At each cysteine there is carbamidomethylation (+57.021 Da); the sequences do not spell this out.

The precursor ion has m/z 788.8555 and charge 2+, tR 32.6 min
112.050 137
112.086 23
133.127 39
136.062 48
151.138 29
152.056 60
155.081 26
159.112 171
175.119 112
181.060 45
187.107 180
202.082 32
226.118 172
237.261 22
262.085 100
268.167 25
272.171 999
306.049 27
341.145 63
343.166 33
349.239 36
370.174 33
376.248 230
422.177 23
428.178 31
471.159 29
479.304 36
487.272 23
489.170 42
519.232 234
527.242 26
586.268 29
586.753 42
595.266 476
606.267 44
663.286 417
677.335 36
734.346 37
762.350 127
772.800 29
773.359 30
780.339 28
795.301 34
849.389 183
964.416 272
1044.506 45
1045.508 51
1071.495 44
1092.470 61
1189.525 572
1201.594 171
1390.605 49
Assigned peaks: 112.09: R-NH3 immonium | 159.11: a(2) | 175.12: y(1) | 187.11: b(2) | 202.08: int. SN | 226.12: int. PQ | 341.15: int. PQD | 370.17: b(4)-H2O | 422.18: y(3) | 428.18: int. PQDS | 519.23: y(4) | 527.24: int. PQDSV | 586.27: y(11)-H2O 2+ | 586.75: y(11)-NH3 2+ | 595.27: y(11) 2+ | 606.27: y(5) | 663.29: y(6) | 762.35: y(7) | 780.34: parent-NH3 2+ | 849.39: y(8) | 964.42: y(9) | 1092.47: y(10) | 1189.53: y(11) | 1390.61: y(13)
Peptide: SVSNPQDSVGSPCSR
Est. probability: 99%
Runners-up: none found
Modified residues: only the fixed ones
Precursor mass error: +1.1 ppm
Share of listed intensity explained: 58%
From protein: Paxillin (PXN, P49023)
Position in protein: 96-110
Species: Homo sapiens
Precursor neutral mass: 1575.696 Da

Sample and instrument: The sample is from Homo sapiens. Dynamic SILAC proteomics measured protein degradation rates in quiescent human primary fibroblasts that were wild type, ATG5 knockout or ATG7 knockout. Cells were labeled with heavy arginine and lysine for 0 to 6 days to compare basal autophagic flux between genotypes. The sample: strain: HCA2-hTert; material: primary fibroblasts; genotype: wild type; treatment: heavy SILAC labeling (13C6 Arg, 13C6 Lys); time: 4 days of labeling; medium: SILAC MEM with 15% dialyzed FBS; setting: confluent quiescent culture; fraction: 3. Peptides were fragmented with HCD.